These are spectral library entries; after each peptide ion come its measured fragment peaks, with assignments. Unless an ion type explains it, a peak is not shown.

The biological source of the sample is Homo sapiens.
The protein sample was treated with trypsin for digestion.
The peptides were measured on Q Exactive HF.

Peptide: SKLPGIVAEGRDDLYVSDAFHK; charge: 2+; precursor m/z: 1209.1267
216.133=14 [b2+]
266.161=29 [y2-H2O+]
284.171=75 [y2+]
285.133=6 [internal-FH]
311.206=12 [b3-H2O+]
329.217=16 [b3+]
356.169=5 [internal-AFH]
431.240=21 [y3+]
502.277=64 [y4+]
596.374=11 [b6+]
617.301=9 [y5+]
695.439=5 [b7+]
704.333=33 [y6+]
803.395=11 [y7+]
895.512=11 [b9+]
966.461=9 [y8+]
993.997=9 [b19++]
1036.002=13 [y19-H2O++]
1036.505=23 [y19-NH3++]
1045.018=100 [y19++]
1067.547=19 [b20++]
1079.548=29 [y9+]
1101.553=13 [y20++]
1127.075=5 [b21-H2O++]
1127.559=6 [b21-NH3++]
1136.078=75 [b21++]
1194.573=19 [y10+]
1200.123=84 [parent-H2O++]
1223.664=20 [b12+]
1338.709=34 [b13+]
1451.781=9 [b14+]
1522.748=16 [y13+]
1614.826=12 [b15+]
1651.754=8 [y14+]
1713.927=21 [b16+]
1722.783=13 [y15+]
1821.863=13 [y16+]
1915.990=60 [b18+]
1987.016=20 [b19+]
2089.042=20 [y19+]
2106.071=5 [a20+]
2107.063=12 [a20+ M+1]
2134.092=49 [b20+]
Match probability: 99%

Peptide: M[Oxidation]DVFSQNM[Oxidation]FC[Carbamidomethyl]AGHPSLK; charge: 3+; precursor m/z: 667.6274
147.113=33 [y1+]
199.071=20 [b2-CH4SO+]
245.057=8 [b2-H2O+]
263.069=62 [b2+]
298.140=26 [b3-CH4SO+]
334.143=8 [a3+]
347.230=6 [y3+]
362.137=85 [b3+]
426.266=8 [y4-H2O+]
444.281=100 [y4+]
638.364=25 [y6+]
709.401=33 [y7+]
746.833=16 [y13++]
820.368=21 [y14++]
838.352=7 [b7+]
869.433=42 [y8+]
1016.499=45 [y9+]
Match probability: 99%

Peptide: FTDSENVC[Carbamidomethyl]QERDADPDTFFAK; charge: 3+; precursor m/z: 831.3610
200.138=2 [y2-H2O+]
203.066=3 [internal-DS]
217.081=7 [internal-TD]
218.150=15 [y2+]
221.128=72 [a2+]
231.112=14 [b2-H2O+]
249.123=34 [b2+]
296.124=6 [internal-PDT-H2O]
304.113=3 [internal-TDS]
314.134=7 [internal-PDT]
346.140=14 [b3-H2O+]
364.151=11 [b3+]
365.217=20 [y3+]
451.180=3 [b4+]
461.199=2 [internal-PDTF]
512.286=8 [y4+]
613.333=29 [y5+]
641.805=2 [y11++]
642.309=2 [y11++ M+1]
694.264=3 [b6+]
770.351=3 [y13++]
793.336=3 [b7+]
825.413=100 [y7+]
850.372=28 [y14++]
899.905=11 [y15++]
956.929=26 [y16++]
1011.471=6 [y9+]
1012.936=6 [y17-NH3++]
1021.445=11 [y17++]
1056.456=3 [y18-NH3++]
1064.968=30 [y18++]
1113.473=7 [y19-H2O++]
1122.481=63 [y19++]
1173.009=17 [y20++]
Match probability: 99%